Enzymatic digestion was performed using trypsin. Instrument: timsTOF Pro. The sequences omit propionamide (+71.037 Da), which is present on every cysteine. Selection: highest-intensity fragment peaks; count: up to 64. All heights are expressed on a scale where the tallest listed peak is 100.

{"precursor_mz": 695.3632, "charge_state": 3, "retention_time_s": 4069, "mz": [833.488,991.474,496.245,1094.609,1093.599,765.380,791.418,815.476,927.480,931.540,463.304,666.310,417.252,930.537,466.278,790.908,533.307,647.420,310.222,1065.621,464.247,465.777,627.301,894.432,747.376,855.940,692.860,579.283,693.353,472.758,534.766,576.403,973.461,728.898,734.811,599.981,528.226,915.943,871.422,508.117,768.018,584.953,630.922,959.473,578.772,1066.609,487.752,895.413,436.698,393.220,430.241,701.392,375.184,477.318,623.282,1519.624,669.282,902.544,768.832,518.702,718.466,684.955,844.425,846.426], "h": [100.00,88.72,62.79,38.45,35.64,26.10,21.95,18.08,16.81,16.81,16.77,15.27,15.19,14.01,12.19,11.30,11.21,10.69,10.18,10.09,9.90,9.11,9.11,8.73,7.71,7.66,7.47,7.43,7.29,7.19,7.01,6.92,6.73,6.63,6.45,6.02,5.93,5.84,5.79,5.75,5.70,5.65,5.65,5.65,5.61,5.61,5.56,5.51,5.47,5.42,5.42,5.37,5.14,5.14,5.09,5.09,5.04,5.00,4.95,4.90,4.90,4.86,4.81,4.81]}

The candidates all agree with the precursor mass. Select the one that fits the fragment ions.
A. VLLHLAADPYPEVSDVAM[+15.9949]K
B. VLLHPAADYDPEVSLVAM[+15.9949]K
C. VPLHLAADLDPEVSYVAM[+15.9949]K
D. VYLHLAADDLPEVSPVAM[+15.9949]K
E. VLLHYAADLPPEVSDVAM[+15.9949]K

Choice A, VLLHLAADPYPEVSDVAM[+15.9949]K. The b and y ion matches total 15 for A, 2 for B, 3 for C, 1 for D and 9 for E.

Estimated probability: 99%
Annotation: 833.488 [b8]; 991.474 [y9]; 496.245 [y9²⁺]; 1094.609 [b10 M+1]; 1093.599 [b10]; 765.380 [y7]; 815.476 [b8-H2O]; 927.480 [y9-CH4SO]; 463.304 [b4]; 666.310 [y6]; 417.252 [b8²⁺]; 930.537 [b9]; 647.420 [b6]; 464.247 [y4]; 465.777 [b9²⁺]; 627.301 [internal PEVSDV]; 894.432 [y8]; 747.376 [y7-H2O]; 579.283 [y5]; 973.461 [y9-H2O]; 528.226 [internal PEVSD]; 871.422 [y16-NH3²⁺]; 477.318 [internal LLHL]; 902.544 [a9]; 718.466 [b7]